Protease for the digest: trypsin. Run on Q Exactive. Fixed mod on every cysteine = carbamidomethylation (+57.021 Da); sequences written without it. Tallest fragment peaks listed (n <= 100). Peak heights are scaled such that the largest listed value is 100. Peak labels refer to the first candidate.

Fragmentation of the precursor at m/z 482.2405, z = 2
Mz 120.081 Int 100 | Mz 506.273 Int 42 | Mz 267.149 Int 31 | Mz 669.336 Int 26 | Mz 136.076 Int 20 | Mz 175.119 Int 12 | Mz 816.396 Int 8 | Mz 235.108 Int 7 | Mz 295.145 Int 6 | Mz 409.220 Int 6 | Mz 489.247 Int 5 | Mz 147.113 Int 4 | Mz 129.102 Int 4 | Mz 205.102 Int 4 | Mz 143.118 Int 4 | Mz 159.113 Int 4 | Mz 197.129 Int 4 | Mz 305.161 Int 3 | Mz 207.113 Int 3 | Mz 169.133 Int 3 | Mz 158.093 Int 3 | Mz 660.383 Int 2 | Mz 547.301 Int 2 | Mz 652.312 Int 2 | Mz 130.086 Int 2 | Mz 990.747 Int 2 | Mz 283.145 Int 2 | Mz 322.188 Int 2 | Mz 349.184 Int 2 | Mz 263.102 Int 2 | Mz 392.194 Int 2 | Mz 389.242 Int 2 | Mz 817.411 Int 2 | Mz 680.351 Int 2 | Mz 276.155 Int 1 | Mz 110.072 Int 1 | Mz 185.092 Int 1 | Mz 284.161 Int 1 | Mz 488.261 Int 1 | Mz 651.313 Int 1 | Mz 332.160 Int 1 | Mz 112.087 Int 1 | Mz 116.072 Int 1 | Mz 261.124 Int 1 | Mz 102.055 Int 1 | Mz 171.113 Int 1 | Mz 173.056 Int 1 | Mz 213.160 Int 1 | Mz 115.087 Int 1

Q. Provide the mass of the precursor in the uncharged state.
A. It comes to 962.466 Da, via (m/z − 1.00728) × 2.

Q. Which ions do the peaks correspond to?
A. 175.119 -> y1 +R, 322.188 -> y2 +F, 409.220 -> y3 +S, 506.273 -> y4 +P, 669.336 -> y5 +Y, 295.145 -> b2 +FF, 158.093 -> y1-NH3, 305.161 -> y2-NH3, 392.194 -> y3-NH3, 488.261 -> y4-H2O, 489.247 -> y4-NH3, 652.312 -> y5-NH3, 267.149 -> a2, 185.092 -> PS internal, 207.113 -> SF-CO internal, 235.108 -> SF internal, 261.124 -> YP internal, 332.160 -> PSF internal, 112.087 -> Imm-R-NH3, 120.081 -> Imm-F, 136.076 -> Imm-Y

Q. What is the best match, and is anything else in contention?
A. FFYPSFR
Reliability: 0.99